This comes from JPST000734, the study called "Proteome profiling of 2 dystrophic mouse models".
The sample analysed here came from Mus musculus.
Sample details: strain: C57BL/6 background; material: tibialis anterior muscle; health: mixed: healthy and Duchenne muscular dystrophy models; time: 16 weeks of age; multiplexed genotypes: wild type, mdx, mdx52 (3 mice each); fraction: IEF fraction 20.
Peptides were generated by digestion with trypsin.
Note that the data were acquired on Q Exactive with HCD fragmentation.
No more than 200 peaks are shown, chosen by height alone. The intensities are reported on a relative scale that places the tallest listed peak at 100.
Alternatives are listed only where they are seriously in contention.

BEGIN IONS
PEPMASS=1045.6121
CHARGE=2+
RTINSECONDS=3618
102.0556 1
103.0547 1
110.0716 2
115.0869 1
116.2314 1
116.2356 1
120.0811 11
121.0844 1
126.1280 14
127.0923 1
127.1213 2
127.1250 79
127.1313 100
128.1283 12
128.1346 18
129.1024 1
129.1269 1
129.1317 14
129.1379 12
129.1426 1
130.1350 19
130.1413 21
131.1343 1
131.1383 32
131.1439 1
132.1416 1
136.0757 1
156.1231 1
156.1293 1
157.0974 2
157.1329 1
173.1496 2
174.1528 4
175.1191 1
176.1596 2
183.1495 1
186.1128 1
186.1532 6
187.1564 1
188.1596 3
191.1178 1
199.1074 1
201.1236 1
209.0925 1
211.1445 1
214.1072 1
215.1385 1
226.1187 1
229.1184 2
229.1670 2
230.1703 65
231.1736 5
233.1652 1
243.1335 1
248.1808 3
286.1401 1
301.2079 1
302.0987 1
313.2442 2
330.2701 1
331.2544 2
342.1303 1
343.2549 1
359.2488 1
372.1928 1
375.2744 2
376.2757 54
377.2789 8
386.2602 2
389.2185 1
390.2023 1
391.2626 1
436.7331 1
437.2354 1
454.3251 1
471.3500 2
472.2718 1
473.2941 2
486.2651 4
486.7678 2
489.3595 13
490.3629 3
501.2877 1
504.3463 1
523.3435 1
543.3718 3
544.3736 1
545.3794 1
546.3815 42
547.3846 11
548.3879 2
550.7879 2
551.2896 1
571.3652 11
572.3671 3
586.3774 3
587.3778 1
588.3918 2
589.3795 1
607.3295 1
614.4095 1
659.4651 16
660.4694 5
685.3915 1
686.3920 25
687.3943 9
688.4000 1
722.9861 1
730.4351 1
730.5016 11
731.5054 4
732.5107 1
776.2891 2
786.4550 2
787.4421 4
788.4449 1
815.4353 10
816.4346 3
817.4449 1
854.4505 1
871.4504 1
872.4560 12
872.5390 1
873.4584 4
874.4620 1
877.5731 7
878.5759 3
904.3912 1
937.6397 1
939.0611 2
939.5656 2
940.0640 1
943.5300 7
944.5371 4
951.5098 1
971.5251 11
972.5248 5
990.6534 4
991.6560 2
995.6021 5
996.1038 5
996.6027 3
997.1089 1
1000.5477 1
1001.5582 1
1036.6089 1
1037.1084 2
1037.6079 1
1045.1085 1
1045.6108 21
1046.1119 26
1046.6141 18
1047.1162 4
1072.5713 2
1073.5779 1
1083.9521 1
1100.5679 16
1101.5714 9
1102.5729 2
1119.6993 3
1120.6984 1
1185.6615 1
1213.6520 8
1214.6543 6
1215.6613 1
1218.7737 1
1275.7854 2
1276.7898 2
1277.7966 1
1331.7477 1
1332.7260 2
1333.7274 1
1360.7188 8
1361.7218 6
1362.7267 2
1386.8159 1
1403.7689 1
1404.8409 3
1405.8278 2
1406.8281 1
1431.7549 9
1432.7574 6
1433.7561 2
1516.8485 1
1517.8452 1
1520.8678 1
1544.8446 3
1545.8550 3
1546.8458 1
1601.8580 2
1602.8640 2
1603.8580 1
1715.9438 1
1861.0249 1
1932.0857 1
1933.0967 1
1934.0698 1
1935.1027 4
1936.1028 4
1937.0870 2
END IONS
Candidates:
  [+229.1629]-LK[+100.0160]DEGVELFAIGIK[+229.1629]	highly likely
PTMs: a TMT 6/10/11-plex tag on the N-terminus, succinylation on K2 and a TMT 6/10/11-plex tag on K14
Formula: C91[13C]8H162N18[15N]2O28
Theoretical neutral mass: 2089.2077 Da
Cleavages seen: 13 of 13
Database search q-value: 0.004
Measured neutral mass: 2089.210 Da
Peak labels: 102.0556 -> immonium E, 120.0811 -> immonium F, 121.0844 -> immonium F isotope, 126.1280 -> tag reporter, 127.1213 -> tag reporter, 127.1250 -> tag reporter, 127.1313 -> tag reporter, 128.1283 -> tag reporter, 128.1346 -> tag reporter, 129.1024 -> internal-GV-CO, 129.1269 -> tag reporter, 129.1317 -> tag reporter, 129.1379 -> tag reporter, 129.1426 -> tag reporter, 130.1350 -> tag reporter, 130.1413 -> tag reporter, 131.1343 -> tag reporter, 131.1383 -> tag reporter, 131.1439 -> tag reporter, 132.1416 -> tag reporter isotope, 157.0974 -> internal-GV, 201.1236 -> internal-VE-CO, 215.1385 -> internal-EL-CO, 229.1184 -> internal-VE, 230.1703 -> tag ion, 231.1736 -> tag ion isotope, 243.1335 -> internal-EL, 286.1401 -> internal-EGV, 302.0987 -> internal-DEG, 343.2549 -> b1, 359.2488 -> y1-NH3, 372.1928 -> internal-ELF-H2O, 376.2757 -> y1, 377.2789 -> y1 isotope, 389.2185 -> internal-FAIG, 390.2023 -> internal-ELF, 471.3500 -> y2-H2O, 489.3595 -> y2, 490.3629 -> y2 isotope, 543.3718 -> a2, 544.3736 -> a2 isotope, 546.3815 -> y3, 547.3846 -> y3 isotope, 548.3879 -> y3 2nd isotope, 550.7879 -> b7²⁺, 551.2896 -> b7²⁺ isotope, 571.3652 -> b2, 572.3671 -> b2 isotope, 607.3295 -> b8²⁺, 659.4651 -> y4, 660.4694 -> y4 isotope, 686.3920 -> b3, 687.3943 -> b3 isotope, 688.4000 -> b3 2nd isotope, 730.5016 -> y5, 731.5054 -> y5 isotope, 732.5107 -> y5 2nd isotope, 787.4421 -> a4, 788.4449 -> a4 isotope, 815.4353 -> b4, 816.4346 -> b4 isotope, 817.4449 -> b4 2nd isotope, 854.4505 -> b5-H2O, 872.4560 -> b5, 873.4584 -> b5 isotope, 874.4620 -> b5 2nd isotope, 877.5731 -> y6, 878.5759 -> y6 isotope, 943.5300 -> a6, 944.5371 -> a6 isotope, 971.5251 -> b6, 972.5248 -> b6 isotope, 990.6534 -> y7, 991.6560 -> y7 isotope, 1036.6089 -> prec-H2O²⁺, 1045.6108 -> prec²⁺, 1046.1119 -> prec²⁺ isotope, 1046.6141 -> prec²⁺ 2nd isotope, 1047.1162 -> prec²⁺ 3rd isotope, 1072.5713 -> a7, 1073.5779 -> a7 isotope, 1100.5679 -> b7, 1101.5714 -> b7 isotope, 1102.5729 -> b7 2nd isotope, 1119.6993 -> y8, 1120.6984 -> y8 isotope, 1185.6615 -> a8, 1213.6520 -> b8, 1214.6543 -> b8 isotope, 1215.6613 -> b8 2nd isotope, 1218.7737 -> y9, 1275.7854 -> y10, 1276.7898 -> y10 isotope, 1277.7966 -> y10 2nd isotope, 1332.7260 -> a9, 1333.7274 -> a9 isotope, 1360.7188 -> b9, 1361.7218 -> b9 isotope, 1362.7267 -> b9 2nd isotope, 1386.8159 -> y11-H2O, 1403.7689 -> a10, 1404.8409 -> y11, 1431.7549 -> b10, 1432.7574 -> b10 isotope, 1433.7561 -> b10 2nd isotope, 1516.8485 -> a11, 1517.8452 -> a11 isotope, 1544.8446 -> b11, 1545.8550 -> b11 isotope, 1546.8458 -> b11 2nd isotope, 1601.8580 -> b12, 1602.8640 -> b12 isotope, 1603.8580 -> b12 2nd isotope